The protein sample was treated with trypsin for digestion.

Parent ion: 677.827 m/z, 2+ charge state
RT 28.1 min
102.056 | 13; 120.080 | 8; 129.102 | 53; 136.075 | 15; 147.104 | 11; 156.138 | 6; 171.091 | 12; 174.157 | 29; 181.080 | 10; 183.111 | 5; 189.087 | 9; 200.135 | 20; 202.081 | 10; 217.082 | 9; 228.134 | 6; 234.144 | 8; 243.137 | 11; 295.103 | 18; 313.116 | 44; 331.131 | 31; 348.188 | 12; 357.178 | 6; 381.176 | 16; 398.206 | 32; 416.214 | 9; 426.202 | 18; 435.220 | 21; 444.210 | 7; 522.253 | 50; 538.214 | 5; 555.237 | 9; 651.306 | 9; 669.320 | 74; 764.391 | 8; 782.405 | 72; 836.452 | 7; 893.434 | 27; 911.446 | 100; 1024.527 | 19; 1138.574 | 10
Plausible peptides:
  ESNIELFSSNSK - 99%
Molecular formula: C57H91N15O23
Explained intensity: 73%
Bond coverage: 9 of 11
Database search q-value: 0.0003
Residues the ladder does not order: E1-S2, S11-K12
What each peak is:
102.056 | 13 [a1]; 120.080 | 8 [imm F]; 129.102 | 53 [y1-H2O]; 136.075 | 15 [?]; 147.104 | 11 [?]; 156.138 | 6 [?]; 171.091 | 12 [?]; 174.157 | 29 [?]; 181.080 | 10 [?]; 183.111 | 5 [?]; 189.087 | 9 [a2]; 200.135 | 20 [?]; 202.081 | 10 [int SN]; 217.082 | 9 [b2]; 228.134 | 6 [int NI]; 234.144 | 8 [y2]; 243.137 | 11 [?]; 295.103 | 18 [?]; 313.116 | 44 [b3-H2O]; 331.131 | 31 [?]; 348.188 | 12 [y3]; 357.178 | 6 [int NIE]; 381.176 | 16 [?]; 398.206 | 32 [?]; 416.214 | 9 [a4]; 426.202 | 18 [b4-H2O]; 435.220 | 21 [y4]; 444.210 | 7 [b4]; 522.253 | 50 [y5]; 538.214 | 5 [?]; 555.237 | 9 [b5-H2O]; 651.306 | 9 [y6-H2O]; 669.320 | 74 [y6]; 764.391 | 8 [y7-H2O]; 782.405 | 72 [y7]; 836.452 | 7 [?]; 893.434 | 27 [y8-H2O]; 911.446 | 100 [y8]; 1024.527 | 19 [y9]; 1138.574 | 10 [y10]